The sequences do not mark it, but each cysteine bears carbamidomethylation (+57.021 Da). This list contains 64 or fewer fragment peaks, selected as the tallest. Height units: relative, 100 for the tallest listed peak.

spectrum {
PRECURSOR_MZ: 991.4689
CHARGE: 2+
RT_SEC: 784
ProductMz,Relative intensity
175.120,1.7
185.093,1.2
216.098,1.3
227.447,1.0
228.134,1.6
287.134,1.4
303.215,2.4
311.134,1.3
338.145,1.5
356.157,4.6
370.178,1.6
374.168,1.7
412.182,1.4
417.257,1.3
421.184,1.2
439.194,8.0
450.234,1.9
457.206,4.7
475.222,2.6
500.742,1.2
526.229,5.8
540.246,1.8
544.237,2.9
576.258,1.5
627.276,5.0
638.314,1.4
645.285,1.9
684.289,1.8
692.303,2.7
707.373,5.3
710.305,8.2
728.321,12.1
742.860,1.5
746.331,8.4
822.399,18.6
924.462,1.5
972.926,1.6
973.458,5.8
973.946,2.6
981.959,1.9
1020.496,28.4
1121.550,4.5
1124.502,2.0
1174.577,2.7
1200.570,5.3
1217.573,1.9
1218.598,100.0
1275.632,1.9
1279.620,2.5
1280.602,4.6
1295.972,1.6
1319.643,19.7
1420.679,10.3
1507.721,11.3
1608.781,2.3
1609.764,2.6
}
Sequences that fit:
1. GGASTTSTTPTPTPSSTSTSR [secure, 99%]
Modified residues: none; Molecular formula: C78H132N24O36; Theoretical neutral mass: 1980.9236 Da; Share of listed intensity explained: 68%; Taxon: Homo sapiens
Fragment assignments:
- 175.120: y1
- 185.093: int(PS)
- 216.098: int(GAS)
- 356.157: b5-H2O
- 374.168: b5
- 450.234: y4
- 457.206: b6-H2O
- 475.222: b6
- 544.237: b7-H2O
- 638.314: y6
- 645.285: b8-H2O
- 746.331: b9-H2O
- 822.399: y8
- 1020.496: y10
- 1121.550: y11
- 1218.598: y12
- 1319.643: y13
- 1420.679: y14
- 1507.721: y15
- 1608.781: y16

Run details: The origin of the sample is Homo sapiens. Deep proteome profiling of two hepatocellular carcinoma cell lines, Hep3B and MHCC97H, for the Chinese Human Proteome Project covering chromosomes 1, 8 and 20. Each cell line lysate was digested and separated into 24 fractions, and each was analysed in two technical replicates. Recorded for this sample: run type: fraction series; strain: MHCC97H; material: cells; health: hepatocellular carcinoma; method: Q Exactive, data-dependent LC-MS/MS; fraction: fraction 20. Fragmentation = HCD.